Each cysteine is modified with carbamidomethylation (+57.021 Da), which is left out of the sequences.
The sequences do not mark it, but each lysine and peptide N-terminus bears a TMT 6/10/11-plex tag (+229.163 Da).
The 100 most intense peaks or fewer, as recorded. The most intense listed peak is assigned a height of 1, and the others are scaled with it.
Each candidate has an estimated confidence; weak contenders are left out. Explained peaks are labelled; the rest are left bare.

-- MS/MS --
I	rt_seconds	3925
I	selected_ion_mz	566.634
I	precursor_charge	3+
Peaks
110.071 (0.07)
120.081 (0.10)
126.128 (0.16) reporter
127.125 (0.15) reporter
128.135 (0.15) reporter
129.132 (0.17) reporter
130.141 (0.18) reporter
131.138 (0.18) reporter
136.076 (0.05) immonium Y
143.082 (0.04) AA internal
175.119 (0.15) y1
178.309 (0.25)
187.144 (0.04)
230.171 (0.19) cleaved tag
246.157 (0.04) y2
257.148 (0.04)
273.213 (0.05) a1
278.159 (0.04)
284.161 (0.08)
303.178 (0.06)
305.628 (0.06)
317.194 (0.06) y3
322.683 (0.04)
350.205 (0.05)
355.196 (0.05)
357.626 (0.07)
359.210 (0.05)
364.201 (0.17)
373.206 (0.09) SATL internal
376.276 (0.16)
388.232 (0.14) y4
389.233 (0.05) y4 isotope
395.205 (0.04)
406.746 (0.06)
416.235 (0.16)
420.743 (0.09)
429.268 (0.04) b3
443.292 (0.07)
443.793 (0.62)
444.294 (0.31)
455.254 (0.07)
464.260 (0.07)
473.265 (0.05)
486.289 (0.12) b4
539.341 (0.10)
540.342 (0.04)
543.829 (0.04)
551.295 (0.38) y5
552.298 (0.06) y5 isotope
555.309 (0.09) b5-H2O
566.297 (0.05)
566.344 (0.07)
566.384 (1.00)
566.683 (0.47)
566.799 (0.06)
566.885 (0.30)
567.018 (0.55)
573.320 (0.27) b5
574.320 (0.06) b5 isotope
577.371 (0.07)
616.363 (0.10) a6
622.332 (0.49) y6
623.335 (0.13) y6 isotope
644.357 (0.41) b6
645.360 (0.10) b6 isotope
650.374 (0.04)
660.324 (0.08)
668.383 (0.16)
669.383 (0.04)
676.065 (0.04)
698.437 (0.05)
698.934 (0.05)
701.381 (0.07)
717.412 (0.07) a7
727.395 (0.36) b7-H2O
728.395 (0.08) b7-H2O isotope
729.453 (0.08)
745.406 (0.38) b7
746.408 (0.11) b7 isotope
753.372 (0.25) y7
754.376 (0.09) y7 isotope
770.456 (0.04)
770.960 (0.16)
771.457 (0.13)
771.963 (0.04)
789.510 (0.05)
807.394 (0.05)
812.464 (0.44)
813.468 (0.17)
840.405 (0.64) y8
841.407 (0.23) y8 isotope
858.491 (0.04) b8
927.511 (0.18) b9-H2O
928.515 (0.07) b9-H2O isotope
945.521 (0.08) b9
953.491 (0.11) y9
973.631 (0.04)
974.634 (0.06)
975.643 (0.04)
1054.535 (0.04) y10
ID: AGAGSATLSMAYAAAR
Estimated confidence: 0.99
Modifications: only the fixed ones
Matched intensity: 48%
Bond coverage: 13 of 15
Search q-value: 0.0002
Observed mass: 1696.880 Da
Order not fixed by the main ion series: A1-A3

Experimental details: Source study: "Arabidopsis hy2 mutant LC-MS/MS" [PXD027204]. Organism of origin: Arabidopsis thaliana. Experimental condition: strain: Col-4; material: seedlings; genotype: wild type; medium: half-strength Murashige and Skoog, 1% sucrose, agar; fraction: 5. Proteins were cut into peptides with trypsin. Spectra were acquired by HCD fragmentation; the instrument was Orbitrap Fusion Lumos.